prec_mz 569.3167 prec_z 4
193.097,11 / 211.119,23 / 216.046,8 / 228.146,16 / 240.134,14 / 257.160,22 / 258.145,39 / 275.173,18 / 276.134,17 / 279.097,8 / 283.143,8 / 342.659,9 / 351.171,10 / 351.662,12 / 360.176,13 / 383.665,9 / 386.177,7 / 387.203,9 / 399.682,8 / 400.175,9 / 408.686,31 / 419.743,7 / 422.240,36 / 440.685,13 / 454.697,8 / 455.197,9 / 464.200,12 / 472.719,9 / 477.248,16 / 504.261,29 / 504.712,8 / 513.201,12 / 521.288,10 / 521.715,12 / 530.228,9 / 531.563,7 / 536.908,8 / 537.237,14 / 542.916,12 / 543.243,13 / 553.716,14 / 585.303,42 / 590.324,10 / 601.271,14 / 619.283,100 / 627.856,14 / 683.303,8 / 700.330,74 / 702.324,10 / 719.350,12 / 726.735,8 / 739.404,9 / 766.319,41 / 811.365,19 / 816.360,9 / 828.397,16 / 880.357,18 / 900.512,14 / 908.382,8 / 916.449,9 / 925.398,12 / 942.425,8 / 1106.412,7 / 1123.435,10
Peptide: PPAGPGIQSSKPEKPNASLASIK (prob. 0.60); alternatively anything else (prob. 0.40)
Observed mass: 2273.238 Da
Assigned peaks: {"477.248": "b6", "590.324": "b7", "627.856": "y12^2+", "900.512": "y9"}
Likely interfering peptide: ARFEDM(ox)NQDYFQK/3 at m/z 569.92, with b2 228.146, y2 275.173, y3 422.240, y4 585.303, b5 619.283, y5 700.330, b6 766.319, b7 880.357, y7 942.425

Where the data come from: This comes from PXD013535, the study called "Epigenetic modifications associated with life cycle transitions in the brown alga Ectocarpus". The biological source of the sample is Ectocarpus siliculosus. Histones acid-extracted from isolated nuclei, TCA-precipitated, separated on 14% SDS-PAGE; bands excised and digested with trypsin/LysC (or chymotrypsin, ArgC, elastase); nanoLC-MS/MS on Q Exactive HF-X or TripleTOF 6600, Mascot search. Digested with trypsin. The instrument in this experiment was Q Exactive HF-X; ions were fragmented by HCD.